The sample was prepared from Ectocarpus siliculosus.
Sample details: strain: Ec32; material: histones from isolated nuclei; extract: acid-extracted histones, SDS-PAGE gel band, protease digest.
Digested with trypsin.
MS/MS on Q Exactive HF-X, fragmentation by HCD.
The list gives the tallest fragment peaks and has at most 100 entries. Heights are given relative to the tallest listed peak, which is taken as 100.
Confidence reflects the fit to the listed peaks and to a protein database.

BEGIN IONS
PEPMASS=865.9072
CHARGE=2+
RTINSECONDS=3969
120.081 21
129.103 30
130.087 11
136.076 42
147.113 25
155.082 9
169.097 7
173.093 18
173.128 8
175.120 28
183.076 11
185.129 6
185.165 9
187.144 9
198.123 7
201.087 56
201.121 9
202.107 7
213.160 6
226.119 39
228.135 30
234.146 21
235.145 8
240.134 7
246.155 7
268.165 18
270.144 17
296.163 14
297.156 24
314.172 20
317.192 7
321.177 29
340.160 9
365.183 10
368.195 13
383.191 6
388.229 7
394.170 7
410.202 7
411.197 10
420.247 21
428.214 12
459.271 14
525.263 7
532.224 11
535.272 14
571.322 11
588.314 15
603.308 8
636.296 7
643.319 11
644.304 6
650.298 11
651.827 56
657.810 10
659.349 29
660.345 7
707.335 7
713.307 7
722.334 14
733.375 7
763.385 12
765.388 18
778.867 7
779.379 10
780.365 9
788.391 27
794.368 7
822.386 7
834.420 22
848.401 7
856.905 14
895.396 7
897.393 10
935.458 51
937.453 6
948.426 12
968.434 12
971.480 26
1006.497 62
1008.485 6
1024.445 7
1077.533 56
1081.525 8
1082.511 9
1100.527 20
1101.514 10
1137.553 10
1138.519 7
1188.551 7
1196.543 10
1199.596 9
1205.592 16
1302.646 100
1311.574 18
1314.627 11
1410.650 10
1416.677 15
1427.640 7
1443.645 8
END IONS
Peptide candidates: {"SSIEDVEHALDDVSSK": "99%"}
PTMs: none | Share of listed intensity explained: 27% | From protein: RRM domain-containing protein (Esi_0003_0226, D7FW49) | Position in protein: 117-132 | Neutral mass: 1729.800 Da
Explained peaks: 129.103 is y1-H2O, 321.177 is y3, 971.480 is y9, 147.113 is y1, 834.420 is y8, 420.247 is y4, 234.146 is y2, 1100.527 is y10, 1311.574 is b12, 270.144 is b3-H2O, 856.905 is precursor-H2O^2, 535.272 is y5, 722.334 is y13^2, 968.434 is b9, 763.385 is y7, 650.298 is y6, 532.224 is b5, 130.087 is y1-NH3, 1314.627 is y12, 657.810 is y12^2, 1410.650 is b13, 897.393 is b8, 1196.543 is b11, 1082.511 is y10-H2O, 1199.596 is y11, 1443.645 is y13, 1081.525 is b10, 778.867 is y14^2, 822.386 is y15^2
Likely interfering peptide: EAINPQAAFEAEAAAAR/2 at m/z 865.43, with 175.120 is y1, 201.087 is b2, 246.155 is y2, 314.172 is b3, 317.192 is y3, 388.229 is y4, 428.214 is b4, 459.271 is y5, 525.263 is b5, 588.314 is y6, 659.349 is y7, 788.391 is y8, 935.458 is y9, 1006.497 is y10, 1077.533 is y11, 1205.592 is y12, 1302.646 is y13